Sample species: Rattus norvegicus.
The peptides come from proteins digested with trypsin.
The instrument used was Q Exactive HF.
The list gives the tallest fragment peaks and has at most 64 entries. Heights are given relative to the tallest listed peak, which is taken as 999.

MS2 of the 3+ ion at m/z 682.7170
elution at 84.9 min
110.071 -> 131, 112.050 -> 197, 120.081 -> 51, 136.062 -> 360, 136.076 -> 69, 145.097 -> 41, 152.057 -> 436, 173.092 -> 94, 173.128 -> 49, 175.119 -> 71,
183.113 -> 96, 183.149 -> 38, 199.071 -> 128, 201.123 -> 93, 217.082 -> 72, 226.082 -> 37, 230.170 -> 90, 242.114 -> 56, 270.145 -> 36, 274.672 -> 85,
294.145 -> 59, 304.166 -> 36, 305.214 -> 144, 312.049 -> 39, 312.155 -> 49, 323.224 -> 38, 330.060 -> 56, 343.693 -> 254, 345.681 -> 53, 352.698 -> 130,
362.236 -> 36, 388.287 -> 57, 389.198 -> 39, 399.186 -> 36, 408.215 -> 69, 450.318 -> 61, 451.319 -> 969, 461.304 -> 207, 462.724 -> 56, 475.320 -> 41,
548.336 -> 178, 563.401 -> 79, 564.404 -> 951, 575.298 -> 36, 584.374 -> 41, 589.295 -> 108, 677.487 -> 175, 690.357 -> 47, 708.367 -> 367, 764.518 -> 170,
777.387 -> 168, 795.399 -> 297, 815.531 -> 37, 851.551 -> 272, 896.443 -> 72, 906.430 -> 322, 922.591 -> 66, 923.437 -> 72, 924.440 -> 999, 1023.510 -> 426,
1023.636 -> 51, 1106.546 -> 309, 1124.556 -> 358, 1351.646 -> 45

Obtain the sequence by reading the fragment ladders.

Neutral mass 2045.129 Da (precursor m/z 682.7170, 3+).

Series: y; read from: C-terminus; start: water plus a proton (19.018):
y1 451.319: +432.301 = K(+304.21)
y2 564.404: +113.085 = L/I
y3 677.487: +113.083 = L/I
y4 764.518: +87.031 = S
y5 851.551: +87.033 = S
y6 922.591: +71.040 = A
y7 1023.636: +101.045 = T
Remaining mass between the last y ion and MH+: 1022.50 = residues not identified by this step

The b series is read from the N-terminus and starts from a proton (1.007):
b1 362.236: +361.229 = G with the terminal +304.21
b2 461.304: +99.068 = V
b3 548.336: +87.032 = S
b4 708.367: +160.031 = C(+57.02)
b5 795.399: +87.032 = S
b6 924.440: +129.041 = E
b7 1023.510: +99.070 = V
b8 1124.556: +101.046 = T

Record: peptide [TMTpro]-GVSC[Carbamidomethyl]SEVTASSLIK[TMTpro], matched; mass 2045.132 Da, calculated. These steps cannot tell L from I.

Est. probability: 99%
Annotation: {"b6": 924.440, "y1": 451.319, "y2": 564.404, "b7": 1023.510, "b4": 708.367, "b8": 1124.556, "b6-H2O": 906.430, "b8-H2O": 1106.546, "b5": 795.399, "y5": 851.551, "b2": 461.304, "b3": 548.336, "y3": 677.487, "y4": 764.518, "b5-H2O": 777.387, "intact tag": 305.214, "internal SE-H2O": 199.071, "internal VT-H2O": 183.113, "internal TA": 173.092, "internal VT": 201.123, "internal SE": 217.082, "a6": 896.443, "y6": 922.591, "y7": 1023.636, "internal VT-CO": 173.128, "b4-H2O": 690.357, "b11-H2O": 1351.646, "internal TA-CO": 145.097, "b1": 362.236}